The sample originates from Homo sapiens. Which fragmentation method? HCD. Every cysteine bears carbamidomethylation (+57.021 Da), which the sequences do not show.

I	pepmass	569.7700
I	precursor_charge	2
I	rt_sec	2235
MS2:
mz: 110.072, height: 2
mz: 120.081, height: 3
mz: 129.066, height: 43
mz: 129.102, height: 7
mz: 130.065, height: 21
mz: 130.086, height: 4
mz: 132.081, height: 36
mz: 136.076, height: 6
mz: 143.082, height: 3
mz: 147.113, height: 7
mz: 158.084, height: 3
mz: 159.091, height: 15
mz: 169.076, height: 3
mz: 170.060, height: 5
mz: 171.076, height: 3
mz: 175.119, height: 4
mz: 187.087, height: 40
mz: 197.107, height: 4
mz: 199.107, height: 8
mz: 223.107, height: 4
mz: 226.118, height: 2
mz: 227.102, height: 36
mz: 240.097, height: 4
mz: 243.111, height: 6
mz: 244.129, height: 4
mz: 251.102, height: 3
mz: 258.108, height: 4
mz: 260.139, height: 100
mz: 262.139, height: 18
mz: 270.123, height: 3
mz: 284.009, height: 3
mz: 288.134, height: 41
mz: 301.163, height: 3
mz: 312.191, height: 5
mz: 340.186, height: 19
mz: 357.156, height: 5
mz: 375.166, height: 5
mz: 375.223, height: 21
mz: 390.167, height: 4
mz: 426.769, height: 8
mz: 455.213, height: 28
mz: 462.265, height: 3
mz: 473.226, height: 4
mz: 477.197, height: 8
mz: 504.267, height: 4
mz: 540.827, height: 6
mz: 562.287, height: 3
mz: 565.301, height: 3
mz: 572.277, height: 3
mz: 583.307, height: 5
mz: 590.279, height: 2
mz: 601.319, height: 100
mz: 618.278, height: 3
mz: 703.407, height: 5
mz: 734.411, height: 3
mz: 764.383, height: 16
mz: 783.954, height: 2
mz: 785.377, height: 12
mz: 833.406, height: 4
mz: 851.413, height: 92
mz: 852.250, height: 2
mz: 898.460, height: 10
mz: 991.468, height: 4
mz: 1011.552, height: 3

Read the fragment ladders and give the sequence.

The precursor is at m/z 569.7700, its charge is 2+, and its neutral mass is 1137.525 Da.

y ladder (C-terminus first), start = water + proton (19.018):
y1 147.113: +128.095 = K
y2 262.139: +115.026 = D
y3 375.223: +113.084 = L/I
y4 504.267: +129.044 = E
y5 601.319: +97.052 = P
y6 764.383: +163.064 = Y
y7 851.413: +87.030 = S
Taking the last y ion from MH+ leaves 287.12 = tentatively T + W, order unknown

b series, N-terminal end first, starting from the mass of a proton (1.007):
b2 288.134: +287.127 = tentatively M + R, or T + W, order unknown
b3 375.166: +87.032 = S

That gives [287.127]SYPELDK; these steps do not settle the rest. L stands for leucine or isoleucine, which have the same mass.

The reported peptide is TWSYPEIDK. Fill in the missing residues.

The gap of 287.127 is TW, calculated 287.127.
Calculated mass 1137.534 Da; observed 1137.525 Da.

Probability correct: 90%
Fragment annotation: 147.113: y1+ | 262.139: y2+ | 375.223: y3+ | 504.267: y4+ | 601.319: y5+ | 301.163: y5++ | 764.383: y6+ | 851.413: y7+ | 288.134: b2+ | 375.166: b3+ | 129.102: y1-H2O+ | 130.086: y1-NH3+ | 244.129: y2-H2O+ | 583.307: y5-H2O+ | 833.406: y7-H2O+ | 270.123: b2-H2O+ | 357.156: b3-H2O+ | 260.139: a2+ | 199.107: int(PE-CO) | 223.107: int(SY-CO) | 227.102: int(PE) | 251.102: int(SY) | 340.186: int(PEI) | 390.167: int(YPE) | 455.213: int(PEID) | 477.197: int(SYPE) | 136.076: Y immonium | 159.091: W immonium